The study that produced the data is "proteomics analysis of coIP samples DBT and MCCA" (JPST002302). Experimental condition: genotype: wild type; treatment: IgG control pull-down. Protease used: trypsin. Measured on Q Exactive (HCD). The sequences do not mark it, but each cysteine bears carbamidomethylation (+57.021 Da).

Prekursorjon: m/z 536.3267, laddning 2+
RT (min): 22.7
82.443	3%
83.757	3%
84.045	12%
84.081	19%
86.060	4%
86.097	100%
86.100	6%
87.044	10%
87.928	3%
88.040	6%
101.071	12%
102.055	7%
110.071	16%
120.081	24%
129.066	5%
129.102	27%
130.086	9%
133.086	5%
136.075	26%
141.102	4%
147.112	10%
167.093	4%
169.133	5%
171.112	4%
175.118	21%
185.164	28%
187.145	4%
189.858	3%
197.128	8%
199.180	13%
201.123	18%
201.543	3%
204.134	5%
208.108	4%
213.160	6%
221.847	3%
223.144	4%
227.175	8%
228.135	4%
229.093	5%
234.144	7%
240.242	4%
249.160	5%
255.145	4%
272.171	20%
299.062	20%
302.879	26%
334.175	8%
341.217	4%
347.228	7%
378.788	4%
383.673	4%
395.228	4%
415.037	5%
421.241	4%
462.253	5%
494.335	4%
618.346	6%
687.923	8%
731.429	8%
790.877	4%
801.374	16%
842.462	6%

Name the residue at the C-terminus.
K, that is, lysine.

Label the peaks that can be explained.
y1 +K 147.112; y2 +S 234.144; y3 +L 347.228; y4 +D 462.253; y6 +GV 618.346; y7 +L 731.429; b2 +LV 213.160; b3 +Q 341.217; y1-H2O 129.102; y1-NH3 130.086; y8-NH3 842.462; y8-H2O(2+) 421.241; a2 185.164; imm. Q-NH3 84.045; imm. K-NH3 84.081; imm. L/I 86.097; imm. D 88.040; imm. Q 101.071

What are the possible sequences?
LVQLGVDLSK
Est. probability: 99%
Could also be: none close

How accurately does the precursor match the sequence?
The calculated m/z equals 536.3241; accordingly, the error equals +4.9 ppm.

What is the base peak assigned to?
The identity of the m/z 86.097 peak is imm. L/I: the immonium ion of leucine or isoleucine.

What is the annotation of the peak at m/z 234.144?
You are looking at y2 at m/z 234.144, which corresponds to the last 2 residues (SK), charge 1+.